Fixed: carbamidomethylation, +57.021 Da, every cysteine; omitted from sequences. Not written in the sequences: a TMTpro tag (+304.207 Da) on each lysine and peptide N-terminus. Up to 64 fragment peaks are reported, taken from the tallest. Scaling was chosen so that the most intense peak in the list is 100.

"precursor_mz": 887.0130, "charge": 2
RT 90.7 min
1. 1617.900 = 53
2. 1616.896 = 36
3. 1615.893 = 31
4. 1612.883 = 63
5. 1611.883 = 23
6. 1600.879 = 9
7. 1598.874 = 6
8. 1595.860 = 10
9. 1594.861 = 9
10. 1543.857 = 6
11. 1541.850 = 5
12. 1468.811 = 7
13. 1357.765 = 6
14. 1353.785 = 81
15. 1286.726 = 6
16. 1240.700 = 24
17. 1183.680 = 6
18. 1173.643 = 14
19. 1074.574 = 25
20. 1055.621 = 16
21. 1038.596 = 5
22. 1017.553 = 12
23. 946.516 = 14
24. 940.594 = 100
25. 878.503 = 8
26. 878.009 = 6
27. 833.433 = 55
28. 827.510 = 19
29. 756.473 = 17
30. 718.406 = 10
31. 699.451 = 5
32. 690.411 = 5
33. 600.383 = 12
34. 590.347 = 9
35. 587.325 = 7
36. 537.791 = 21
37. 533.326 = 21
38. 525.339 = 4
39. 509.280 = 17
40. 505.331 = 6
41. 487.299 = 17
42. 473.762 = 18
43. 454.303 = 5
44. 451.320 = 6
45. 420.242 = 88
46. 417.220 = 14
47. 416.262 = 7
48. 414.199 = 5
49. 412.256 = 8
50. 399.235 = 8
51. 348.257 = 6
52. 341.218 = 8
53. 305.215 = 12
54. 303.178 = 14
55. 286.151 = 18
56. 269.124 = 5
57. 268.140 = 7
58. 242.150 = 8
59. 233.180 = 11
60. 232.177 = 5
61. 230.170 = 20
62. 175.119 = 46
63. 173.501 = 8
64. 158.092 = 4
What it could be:
1) DLGQDLAGVIAIQR | 0.99
Calculated monoisotopic mass: 1772.0117 Da
Mass error: -0.1 ppm
Intensity explained: 63%
Bond coverage: 13 of 13
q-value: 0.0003
Measured neutral mass: 1772.011 Da
Peak identities:
940.594,y9
420.242,b1
1353.785,y13
833.433,b5
175.119,y1
1074.574,b8
1240.700,y12
533.326,b2
827.510,y8
286.151,y2-NH3
487.299,y4
756.473,y7
1055.621,y10
946.516,b6
303.178,y2
1173.643,b9
1017.553,b7
600.383,y5
305.215,tag ion
718.406,b4
590.347,b3
399.235,y3-NH3
341.218,int(LAGV)
878.503,p-NH3²⁺
242.150,int(IQ)
416.262,y3
1286.726,b10
1183.680,y11
1357.765,b11
878.009,p-H2O²⁺
505.331,a2
1038.596,y10-NH3
414.199,int(LGQD)
690.411,a4
699.451,y6
158.092,y1-NH3

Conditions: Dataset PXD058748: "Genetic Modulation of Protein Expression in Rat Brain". Sample organism: Rattus norvegicus. Conditions of this sample: material: whole brain. Enzyme: trypsin. Fragment spectra were generated by HCD and measured on Orbitrap Fusion.